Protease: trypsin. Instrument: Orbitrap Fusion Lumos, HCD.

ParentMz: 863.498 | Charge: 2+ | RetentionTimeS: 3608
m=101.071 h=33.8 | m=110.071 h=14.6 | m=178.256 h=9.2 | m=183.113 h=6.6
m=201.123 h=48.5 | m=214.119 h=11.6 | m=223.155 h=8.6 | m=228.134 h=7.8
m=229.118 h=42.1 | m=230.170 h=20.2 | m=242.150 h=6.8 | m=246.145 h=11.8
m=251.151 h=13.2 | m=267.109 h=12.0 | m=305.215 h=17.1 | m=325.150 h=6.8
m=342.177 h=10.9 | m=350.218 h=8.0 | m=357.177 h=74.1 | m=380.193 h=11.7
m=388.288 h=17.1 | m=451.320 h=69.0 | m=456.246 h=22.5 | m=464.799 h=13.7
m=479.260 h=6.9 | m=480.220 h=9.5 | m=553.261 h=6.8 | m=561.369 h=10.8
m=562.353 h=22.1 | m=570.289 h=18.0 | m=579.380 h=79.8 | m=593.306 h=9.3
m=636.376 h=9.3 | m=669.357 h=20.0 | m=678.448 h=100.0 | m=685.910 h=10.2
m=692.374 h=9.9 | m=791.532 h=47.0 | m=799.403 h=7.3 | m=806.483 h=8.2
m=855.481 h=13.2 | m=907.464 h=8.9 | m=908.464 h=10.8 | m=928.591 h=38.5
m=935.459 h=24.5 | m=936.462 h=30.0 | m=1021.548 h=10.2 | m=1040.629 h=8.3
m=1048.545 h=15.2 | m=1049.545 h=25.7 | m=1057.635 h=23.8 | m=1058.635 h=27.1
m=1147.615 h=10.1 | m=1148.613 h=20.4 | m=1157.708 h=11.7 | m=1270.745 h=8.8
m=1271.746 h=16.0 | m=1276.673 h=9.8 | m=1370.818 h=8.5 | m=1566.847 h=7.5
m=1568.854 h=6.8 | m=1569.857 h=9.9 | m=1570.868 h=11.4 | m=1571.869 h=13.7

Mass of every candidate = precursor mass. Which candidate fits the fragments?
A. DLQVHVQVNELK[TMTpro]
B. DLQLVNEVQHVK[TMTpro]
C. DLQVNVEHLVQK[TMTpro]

DLQVNVEHLVQK[TMTpro], option C.

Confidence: 0.99
Annotated peaks:
ion	m/z
Q immonium	101.071
H immonium	110.071
a2	201.123
internal-VN	214.119
internal-HL-CO	223.155
internal-QV	228.134
b2	229.118
internal-LQ	242.150
internal-HL	251.151
internal-EH	267.109
whole tag	305.215
internal-QVN	342.177
internal-HLV	350.218
b3	357.177
internal-EHL	380.193
y1	451.320
b4	456.246
internal-VEHL	479.260
internal-NVEH	480.220
b5-NH3	553.261
y2-H2O	561.369
y2-NH3	562.353
b5	570.289
y2	579.380
b6	669.357
y3	678.448
y4	791.532
a8	907.464
y5	928.591
b8	935.459
b9	1048.545
y6	1057.635
y6 iso1	1058.635
b10	1147.615
y8	1270.745